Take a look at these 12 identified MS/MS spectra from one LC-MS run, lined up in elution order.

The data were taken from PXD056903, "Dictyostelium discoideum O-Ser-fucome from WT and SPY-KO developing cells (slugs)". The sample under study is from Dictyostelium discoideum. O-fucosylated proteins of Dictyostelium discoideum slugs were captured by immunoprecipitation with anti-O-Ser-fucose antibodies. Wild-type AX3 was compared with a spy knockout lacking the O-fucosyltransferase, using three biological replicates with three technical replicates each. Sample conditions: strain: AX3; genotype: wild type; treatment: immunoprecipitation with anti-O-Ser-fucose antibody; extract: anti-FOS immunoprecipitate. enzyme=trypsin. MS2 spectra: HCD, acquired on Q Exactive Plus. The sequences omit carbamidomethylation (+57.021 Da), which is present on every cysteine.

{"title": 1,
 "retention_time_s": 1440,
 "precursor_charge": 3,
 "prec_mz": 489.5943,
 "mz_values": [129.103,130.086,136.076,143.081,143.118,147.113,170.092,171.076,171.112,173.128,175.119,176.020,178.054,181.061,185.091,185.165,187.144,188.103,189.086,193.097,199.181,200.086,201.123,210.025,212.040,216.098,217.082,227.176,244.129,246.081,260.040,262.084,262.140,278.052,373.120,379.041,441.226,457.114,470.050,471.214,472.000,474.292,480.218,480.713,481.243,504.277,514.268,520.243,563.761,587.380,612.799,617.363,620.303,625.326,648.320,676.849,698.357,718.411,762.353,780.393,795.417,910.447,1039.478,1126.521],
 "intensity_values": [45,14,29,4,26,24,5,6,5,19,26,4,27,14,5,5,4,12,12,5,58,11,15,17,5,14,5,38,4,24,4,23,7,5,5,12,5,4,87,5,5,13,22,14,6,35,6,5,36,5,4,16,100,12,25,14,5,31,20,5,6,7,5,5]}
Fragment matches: 147.113: y1 +K; 795.417: y6; 910.447: y7 +D; 1039.478: y8 +E; 520.243: y8²⁺; 1126.521: y9 +S; 563.761: y9²⁺; 620.303: y10²⁺ +L; 676.849: y11²⁺ +L; 227.176: b2 +IL; 129.103: y1-H2O; 130.086: y1-NH3; 199.181: a2; 136.076: immonium Y
ID: ILLSEDTNNYRK with an M+1 precursor (0.99)
Modified residues: none | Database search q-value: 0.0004 | Protein's organism: Dictyostelium discoideum

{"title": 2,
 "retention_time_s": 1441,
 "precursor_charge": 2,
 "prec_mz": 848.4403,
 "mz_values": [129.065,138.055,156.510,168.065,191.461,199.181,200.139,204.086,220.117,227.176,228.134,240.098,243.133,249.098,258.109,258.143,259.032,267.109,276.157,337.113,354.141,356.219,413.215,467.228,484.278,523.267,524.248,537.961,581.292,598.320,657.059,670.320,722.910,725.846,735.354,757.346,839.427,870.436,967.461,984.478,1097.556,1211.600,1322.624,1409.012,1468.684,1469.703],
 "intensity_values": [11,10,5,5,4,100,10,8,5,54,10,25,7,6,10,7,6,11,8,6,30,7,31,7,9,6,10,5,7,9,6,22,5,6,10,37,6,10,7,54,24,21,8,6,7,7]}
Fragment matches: 276.157: y2 +EK; 413.215: y3 +H; 670.320: y5 +EQ; 757.346: y6 +S; 870.436: y7 +L; 984.478: y8 +N; 1097.556: y9 +I; 1211.600: y10 +N; 1468.684: y12 +EQ; 227.176: b2 +II; 356.219: b3 +E; 484.278: b4 +Q; 598.320: b5 +N; 258.143: y2-H2O; 523.267: y4-H2O; 524.248: y4-NH3; 967.461: y8-NH3; 1322.624: y11-NH3; 725.846: y12-H2O²⁺; 581.292: b5-NH3; 199.181: a2; 839.427: parent-NH3²⁺; 200.139: internal NI-CO; 228.134: internal NI; 240.098: internal EQ-H2O; 243.133: internal IE; 249.098: internal HE-H2O; 258.109: internal EQ; 267.109: internal HE
ID: IIEQNINLSEQHEK with an M+1 precursor (0.99)
Modified residues: none | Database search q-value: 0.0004 | Protein's organism: Dictyostelium discoideum

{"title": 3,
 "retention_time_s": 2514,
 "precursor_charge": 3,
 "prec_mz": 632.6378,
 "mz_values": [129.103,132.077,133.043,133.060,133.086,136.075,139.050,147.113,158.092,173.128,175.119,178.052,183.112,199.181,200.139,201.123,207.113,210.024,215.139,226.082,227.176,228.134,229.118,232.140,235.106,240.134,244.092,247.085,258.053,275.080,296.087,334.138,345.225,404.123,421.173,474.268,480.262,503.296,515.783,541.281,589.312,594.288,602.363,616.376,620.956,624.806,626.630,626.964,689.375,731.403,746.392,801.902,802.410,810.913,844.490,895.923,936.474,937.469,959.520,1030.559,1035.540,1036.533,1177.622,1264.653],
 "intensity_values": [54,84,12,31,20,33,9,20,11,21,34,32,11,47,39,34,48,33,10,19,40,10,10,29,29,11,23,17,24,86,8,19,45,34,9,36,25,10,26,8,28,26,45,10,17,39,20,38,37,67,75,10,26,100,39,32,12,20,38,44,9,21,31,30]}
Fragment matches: 175.119: y1 +R; 232.140: y2 +G; 345.225: y3 +I; 474.268: y4 +E; 602.363: y5 +K; 731.403: y6 +E; 844.490: y7 +I; 959.520: y8 +D; 480.262: y8²⁺; 1030.559: y9 +A; 515.783: y9²⁺; 1177.622: y10 +F; 589.312: y10²⁺; 1264.653: y11 +S; 689.375: y12²⁺ +L; 746.392: y13²⁺ +N; 810.913: y14²⁺ +E; 594.288: y15³⁺ +C; 275.080: b2 +NC; 404.123: b3 +E; 158.092: y1-NH3; 801.902: y14-H2O²⁺; 802.410: y14-NH3²⁺; 258.053: b2-NH3; 247.085: a2; 626.630: parent-NH3³⁺; 173.128: internal LS-CO; 183.112: internal LS-H2O; 200.139: internal NL-CO; 201.123: internal LS; 207.113: internal SF-CO; 226.082: internal EN-H2O; 228.134: internal NL; 229.118: internal DI; 235.106: internal SF; 244.092: internal EN; 334.138: internal FAD; 421.173: internal SFAD; 133.043: immonium C(cam); 626.964: parent-NH3³⁺ 13C
ID: NCENLSFADIEKEIGR with an M+1 precursor (0.99)
Modified residues: only the fixed ones | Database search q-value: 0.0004 | Protein's organism: Dictyostelium discoideum

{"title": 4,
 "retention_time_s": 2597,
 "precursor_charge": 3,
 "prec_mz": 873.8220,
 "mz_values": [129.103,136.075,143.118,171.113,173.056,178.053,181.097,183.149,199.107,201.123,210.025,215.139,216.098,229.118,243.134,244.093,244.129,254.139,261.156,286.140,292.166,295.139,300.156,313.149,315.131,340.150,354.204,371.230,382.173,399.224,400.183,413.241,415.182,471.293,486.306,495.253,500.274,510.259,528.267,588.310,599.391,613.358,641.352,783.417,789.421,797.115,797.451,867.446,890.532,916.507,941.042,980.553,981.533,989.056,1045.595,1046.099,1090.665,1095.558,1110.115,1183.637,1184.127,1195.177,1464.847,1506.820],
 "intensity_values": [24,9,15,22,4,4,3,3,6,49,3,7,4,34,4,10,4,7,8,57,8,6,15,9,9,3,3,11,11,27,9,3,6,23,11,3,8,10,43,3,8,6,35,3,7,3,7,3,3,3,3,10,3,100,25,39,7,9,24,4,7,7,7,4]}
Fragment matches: 261.156: y2 +NK; 471.293: y4 +PL; 599.391: y5 +K; 1090.665: y9; 1464.847: y13; 989.056: y18²⁺; 1045.595: y19²⁺ +I; 1110.115: y20²⁺ +E; 1195.177: y22²⁺ +GL; 797.115: y22³⁺; 229.118: b2 +DL; 286.140: b3 +G; 399.224: b4 +L; 528.267: b5 +E; 641.352: b6 +I; 129.103: y1-H2O; 244.129: y2-NH3; 980.553: y18-NH3²⁺; 510.259: b5-H2O; 201.123: a2; 371.230: a4; 500.274: a5; 613.358: a6; 143.118: internal LG-CO; 171.113: internal LG; 181.097: internal PT-H2O; 199.107: internal PT; 215.139: internal IT; 216.098: internal TN; 243.134: internal LE; 292.166: internal YK; 295.139: internal PTN-H2O; 300.156: internal GLE; 313.149: internal PTN; 400.183: internal PTNS; 413.241: internal LGLE; 136.075: immonium Y; 797.451: y22³⁺ 13C; 1046.099: y19²⁺ 13C
ID: DLGLEIPTNSITSSVSLYKKPLNK with an M+2 precursor (0.90)
Modified residues: none | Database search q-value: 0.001 | Protein's organism: Dictyostelium discoideum

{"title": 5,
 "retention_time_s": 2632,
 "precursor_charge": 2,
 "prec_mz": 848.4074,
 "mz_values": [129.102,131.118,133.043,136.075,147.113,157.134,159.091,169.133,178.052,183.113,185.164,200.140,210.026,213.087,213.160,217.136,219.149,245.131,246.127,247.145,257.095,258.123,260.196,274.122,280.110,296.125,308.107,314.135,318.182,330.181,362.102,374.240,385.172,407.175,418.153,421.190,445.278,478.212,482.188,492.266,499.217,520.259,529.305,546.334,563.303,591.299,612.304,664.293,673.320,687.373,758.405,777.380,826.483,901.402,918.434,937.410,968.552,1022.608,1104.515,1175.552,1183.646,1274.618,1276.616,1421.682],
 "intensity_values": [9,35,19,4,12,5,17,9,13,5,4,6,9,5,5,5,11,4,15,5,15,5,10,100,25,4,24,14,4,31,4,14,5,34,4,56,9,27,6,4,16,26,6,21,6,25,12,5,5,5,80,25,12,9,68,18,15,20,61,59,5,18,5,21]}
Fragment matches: 147.113: y1 +K; 260.196: y2 +I; 374.240: y3 +N; 445.278: y4 +A; 758.405: y7 +PDT; 918.434: y8 +C; 1104.515: y9 +W; 1175.552: y10 +A; 1274.618: y11 +V; 1421.682: y12 +F; 274.122: b2 +IC; 421.190: b3 +F; 520.259: b4 +V; 591.299: b5 +A; 777.380: b6 +W; 937.410: b7 +C; 129.102: y1-H2O; 529.305: y5-NH3; 901.402: y8-NH3; 246.127: a2; 492.266: a4; 563.303: a5; 213.087: internal PD; 219.149: internal FV-CO; 247.145: internal FV; 258.123: internal AW; 280.110: internal CF-CO; 296.125: internal PDT-H2O; 308.107: internal CF; 314.135: internal PDT; 318.182: internal FVA; 385.172: internal PDTA; 407.175: internal CFV; 418.153: internal AWC; 478.212: internal CFVA; 499.217: internal PDTAN; 612.304: internal PDTANI; 133.043: immonium C(cam); 159.091: immonium W
ID: ICFVAWCPDTANIK with an M+1 precursor (0.99)
Modified residues: only the fixed ones | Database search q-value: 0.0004 | Protein's organism: Dictyostelium discoideum

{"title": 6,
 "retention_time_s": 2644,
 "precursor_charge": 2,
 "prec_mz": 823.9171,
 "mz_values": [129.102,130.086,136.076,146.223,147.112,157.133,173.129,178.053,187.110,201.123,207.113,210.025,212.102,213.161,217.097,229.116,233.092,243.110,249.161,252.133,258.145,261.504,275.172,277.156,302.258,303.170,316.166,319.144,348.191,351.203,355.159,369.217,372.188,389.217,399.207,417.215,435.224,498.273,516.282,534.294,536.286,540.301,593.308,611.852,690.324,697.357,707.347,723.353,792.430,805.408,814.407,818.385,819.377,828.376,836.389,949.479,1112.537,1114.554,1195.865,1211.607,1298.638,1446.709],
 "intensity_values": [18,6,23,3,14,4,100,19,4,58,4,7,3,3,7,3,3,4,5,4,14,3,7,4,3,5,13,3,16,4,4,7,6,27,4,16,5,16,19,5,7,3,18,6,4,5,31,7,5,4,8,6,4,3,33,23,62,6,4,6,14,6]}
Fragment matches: 147.112: y1 +K; 275.172: y2 +Q; 389.217: y3 +N; 536.286: y4 +F; 593.308: y5 +G; 707.347: y6 +N; 836.389: y7 +E; 949.479: y8 +L; 1112.537: y9 +Y; 1211.607: y10 +V; 1298.638: y11 +S; 723.353: y12²⁺ +F; 201.123: b2 +TV; 348.191: b3 +F; 435.224: b4 +S; 534.294: b5 +V; 697.357: b6 +Y; 129.102: y1-H2O; 130.086: y1-NH3; 258.145: y2-NH3; 372.188: y3-NH3; 690.324: y6-NH3; 818.385: y7-H2O; 417.215: b4-H2O; 516.282: b5-H2O; 792.430: b7-H2O; 173.129: a2; 814.407: parent-H2O²⁺; 187.110: internal SV; 243.110: internal NQ; 249.161: internal YL-CO; 277.156: internal YL; 136.076: immonium Y
ID: TVFSVYLENGFNQK with an M+1 precursor (0.99)
Modified residues: none | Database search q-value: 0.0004 | Protein's organism: Dictyostelium discoideum

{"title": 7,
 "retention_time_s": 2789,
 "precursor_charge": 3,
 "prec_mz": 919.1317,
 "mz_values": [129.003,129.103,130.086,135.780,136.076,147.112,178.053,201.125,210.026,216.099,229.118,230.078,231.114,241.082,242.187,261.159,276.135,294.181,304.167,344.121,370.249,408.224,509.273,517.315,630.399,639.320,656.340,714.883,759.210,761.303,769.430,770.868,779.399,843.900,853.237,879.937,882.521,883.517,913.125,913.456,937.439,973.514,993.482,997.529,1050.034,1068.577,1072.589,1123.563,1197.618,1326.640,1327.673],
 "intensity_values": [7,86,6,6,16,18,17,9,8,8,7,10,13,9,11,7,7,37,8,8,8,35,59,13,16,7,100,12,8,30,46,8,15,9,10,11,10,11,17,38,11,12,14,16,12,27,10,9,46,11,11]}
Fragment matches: 147.112: y1 +K; 294.181: y2 +F; 408.224: y3 +N; 509.273: y4 +T; 656.340: y5 +F; 769.430: y6 +I; 882.521: y7 +L; 997.529: y8 +D; 1068.577: y9 +A; 1197.618: y10 +E; 1326.640: y11 +E; 242.187: b2 +LK; 370.249: b3 +Q; 517.315: b4 +F; 630.399: b5 +L; 973.514: b8 +DNN; 1072.589: b9 +V; 779.399: b13²⁺; 843.900: b14²⁺ +E; 993.482: b17²⁺ +ADL; 1050.034: b18²⁺ +I; 1123.563: b19²⁺ +F; 129.103: y1-H2O; 130.086: y1-NH3; 639.320: y5-NH3; 770.868: b13-NH3²⁺; 913.125: parent-NH3³⁺; 201.125: internal LD-CO; 216.099: internal TN; 229.118: internal LD; 230.078: internal DN; 261.159: internal FL; 276.135: internal QF; 344.121: internal DNN; 883.517: y7 13C; 913.456: parent-NH3³⁺ 13C
ID: LKQFLDNNVNNQEEADLIFTNFK with an M+1 precursor (0.99)
Modified residues: none | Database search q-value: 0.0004 | Protein's organism: Dictyostelium discoideum

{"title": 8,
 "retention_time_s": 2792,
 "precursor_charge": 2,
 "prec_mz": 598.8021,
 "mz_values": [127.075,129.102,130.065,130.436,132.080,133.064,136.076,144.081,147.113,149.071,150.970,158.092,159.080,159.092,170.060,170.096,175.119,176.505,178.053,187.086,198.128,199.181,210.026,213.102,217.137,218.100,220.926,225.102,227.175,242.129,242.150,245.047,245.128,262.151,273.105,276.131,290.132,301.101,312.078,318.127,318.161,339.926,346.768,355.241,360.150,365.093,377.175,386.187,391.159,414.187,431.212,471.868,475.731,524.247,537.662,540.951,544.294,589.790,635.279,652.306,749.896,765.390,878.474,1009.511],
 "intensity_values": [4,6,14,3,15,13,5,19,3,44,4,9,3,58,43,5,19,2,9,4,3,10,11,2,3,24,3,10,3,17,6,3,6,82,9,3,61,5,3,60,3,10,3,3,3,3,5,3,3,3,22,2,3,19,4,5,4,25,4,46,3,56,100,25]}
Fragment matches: 175.119: y1 +R; 262.151: y2 +S; 377.175: y3 +D; 524.247: y4 +F; 652.306: y5 +Q; 765.390: y6 +I; 878.474: y7 +L; 1009.511: y8 +M; 318.127: b2 +WM; 431.212: b3 +L; 544.294: b4 +I; 158.092: y1-NH3; 360.150: y3-NH3; 635.279: y5-NH3; 290.132: a2; 589.790: parent-NH3²⁺; 199.181: internal LI-CO; 227.175: internal LI; 242.150: internal IQ; 391.159: internal QFD; 159.092: immonium W
ID: WMLIQFDSR with an M+1 precursor (0.99)
Modified residues: none | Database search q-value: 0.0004 | Protein's organism: Dictyostelium discoideum

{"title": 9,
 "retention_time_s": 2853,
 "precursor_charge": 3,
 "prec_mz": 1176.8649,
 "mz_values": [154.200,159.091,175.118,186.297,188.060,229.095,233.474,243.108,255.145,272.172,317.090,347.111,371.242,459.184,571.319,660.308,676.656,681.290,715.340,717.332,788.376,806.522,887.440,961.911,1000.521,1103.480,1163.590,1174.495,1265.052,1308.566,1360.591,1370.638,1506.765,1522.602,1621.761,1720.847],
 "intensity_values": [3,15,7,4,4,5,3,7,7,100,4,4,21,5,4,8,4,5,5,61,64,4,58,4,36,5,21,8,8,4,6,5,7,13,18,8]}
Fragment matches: 175.118: y1 +R; 272.172: y2 +P; 371.242: y3 +V; 660.308: y5 +CE; 717.332: y6 +G; 788.376: y7 +A; 887.440: y8 +V; 1000.521: y9 +I; 1163.590: y10 +Y; 1506.765: y13 +TNQ; 1621.761: y14 +D; 1720.847: y15 +V; 229.095: b2 +NN; 715.340: b7; 1103.480: b11; 1174.495: b12 +A; 1360.591: b13 +W; 255.145: y2-NH3; 243.108: internal NQ; 459.184: internal DTNQ; 159.091: immonium W
ID: NNGTNTIDGSEAWCSSIVDTNQYIVAGCEVPR with an M+1 precursor (0.99)
Modified residues: only the fixed ones | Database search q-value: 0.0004 | Protein's organism: Dictyostelium discoideum

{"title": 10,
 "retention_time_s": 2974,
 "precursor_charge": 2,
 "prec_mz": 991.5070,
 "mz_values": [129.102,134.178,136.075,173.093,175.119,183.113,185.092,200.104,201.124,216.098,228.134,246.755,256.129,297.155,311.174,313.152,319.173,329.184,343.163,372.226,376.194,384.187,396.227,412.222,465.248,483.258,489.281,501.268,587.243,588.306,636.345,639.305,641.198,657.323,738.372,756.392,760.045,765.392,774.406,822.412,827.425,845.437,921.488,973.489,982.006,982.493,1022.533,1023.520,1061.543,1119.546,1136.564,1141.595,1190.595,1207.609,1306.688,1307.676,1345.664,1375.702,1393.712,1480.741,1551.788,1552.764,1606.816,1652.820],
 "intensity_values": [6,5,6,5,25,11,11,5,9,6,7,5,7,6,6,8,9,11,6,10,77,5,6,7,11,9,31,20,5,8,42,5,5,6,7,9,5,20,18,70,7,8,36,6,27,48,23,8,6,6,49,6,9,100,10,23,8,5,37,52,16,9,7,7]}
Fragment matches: 175.119: y1 +R; 319.173: y3 +GS; 376.194: y4 +G; 489.281: y5 +L; 636.345: y6 +F; 765.392: y7 +E; 822.412: y8 +G; 921.488: y9 +V; 1022.533: y10 +T; 1136.564: y11 +N; 1207.609: y12 +A; 1306.688: y13 +V; 1393.712: y14 +S; 1480.741: y15 +S; 1551.788: y16 +A; 1652.820: y17 +T; 228.134: b3 +GAV; 329.184: b4 +T; 501.268: b6 +TA; 588.306: b7 +S; 774.406: b9 +SV; 845.437: b10 +A; 1345.664: b15; 1119.546: y11-NH3; 1190.595: y12-NH3; 1375.702: y14-H2O; 311.174: b4-H2O; 412.222: b5-H2O; 483.258: b6-H2O; 657.323: b8-H2O; 756.392: b9-H2O; 827.425: b10-H2O; 1141.595: b13-H2O; 982.006: parent-H2O²⁺; 982.493: parent-NH3²⁺; 173.093: internal TA; 183.113: internal VT-H2O; 201.124: internal VT; 216.098: internal NT
ID: GAVTTASSVANTVGEFLGGSR with an M+1 precursor (0.99)
Modified residues: none | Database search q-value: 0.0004 | Protein's organism: Dictyostelium discoideum

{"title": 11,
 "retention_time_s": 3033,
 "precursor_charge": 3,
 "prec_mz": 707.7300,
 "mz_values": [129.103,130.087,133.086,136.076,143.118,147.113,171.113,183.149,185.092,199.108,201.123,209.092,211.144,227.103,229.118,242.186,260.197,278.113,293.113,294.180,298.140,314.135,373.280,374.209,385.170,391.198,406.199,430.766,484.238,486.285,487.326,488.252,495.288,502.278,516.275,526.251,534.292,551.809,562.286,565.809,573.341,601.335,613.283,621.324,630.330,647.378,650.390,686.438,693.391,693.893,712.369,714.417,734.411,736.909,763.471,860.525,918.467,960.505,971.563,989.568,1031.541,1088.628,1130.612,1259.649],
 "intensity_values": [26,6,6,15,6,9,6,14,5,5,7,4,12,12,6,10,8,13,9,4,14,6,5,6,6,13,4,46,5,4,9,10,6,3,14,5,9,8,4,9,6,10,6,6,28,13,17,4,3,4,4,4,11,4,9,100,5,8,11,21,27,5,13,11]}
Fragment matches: 147.113: y1 +K; 260.197: y2 +L; 373.280: y3 +L; 487.326: y4 +N; 650.390: y5 +Y; 763.471: y6 +L; 860.525: y7 +P; 430.766: y7²⁺; 989.568: y8 +E; 495.288: y8²⁺; 1088.628: y9 +V; 693.391: y12²⁺ +PEA; 736.909: y13²⁺ +S; 242.186: b2 +IK; 534.292: b4 +YE; 647.378: b5 +I; 734.411: b6 +S; 960.505: b8 +PE; 1031.541: b9 +A; 516.275: b9²⁺; 1130.612: b10 +V; 565.809: b10²⁺; 1259.649: b11 +E; 630.330: b11²⁺; 129.103: y1-H2O; 130.087: y1-NH3; 971.563: y8-H2O; 486.285: y8-H2O²⁺; 621.324: b11-H2O²⁺; 143.118: internal AV-CO; 171.113: internal AV; 183.149: internal PL-CO; 185.092: internal SP; 199.108: internal PE-CO; 201.123: internal IS; 209.092: internal PE-H2O; 211.144: internal PL; 227.103: internal PE; 229.118: internal VE; 278.113: internal YN; 293.113: internal YE; 298.140: internal PEA; 314.135: internal SPE; 374.209: internal PLY; 385.170: internal SPEA; 391.198: internal LYN; 406.199: internal YEI; 488.252: internal PLYN; 526.251: internal PEAVE; 601.335: internal PLYNL; 714.417: internal PLYNLL; 136.076: immonium Y; 693.893: y12²⁺ 13C
ID: IKYEISPEAVEPLYNLLK with an M+2 precursor (0.99)
Modified residues: none | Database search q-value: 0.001 | Protein's organism: Dictyostelium discoideum

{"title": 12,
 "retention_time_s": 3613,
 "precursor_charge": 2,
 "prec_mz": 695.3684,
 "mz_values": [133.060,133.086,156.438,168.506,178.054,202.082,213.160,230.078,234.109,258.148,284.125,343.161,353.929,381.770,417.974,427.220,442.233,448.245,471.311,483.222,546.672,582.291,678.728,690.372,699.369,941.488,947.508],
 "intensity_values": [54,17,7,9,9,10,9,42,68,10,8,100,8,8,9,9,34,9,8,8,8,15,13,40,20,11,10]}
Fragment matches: 133.060: y1 +N; 234.109: y2 +T; 448.245: y4 +LT; 690.372: y6 +LE; 947.508: y9 +SAV; 230.078: b2 +ND; 343.161: b3 +L; 442.233: b4 +V; 699.369: b7 +SAV; 941.488: b9 +LE; 582.291: b6-H2O; 202.082: a2; 213.160: internal LV
ID: NDLVSAVLELTTN with an M+1 precursor (0.99)
Modified residues: none | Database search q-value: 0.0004 | Protein's organism: Dictyostelium discoideum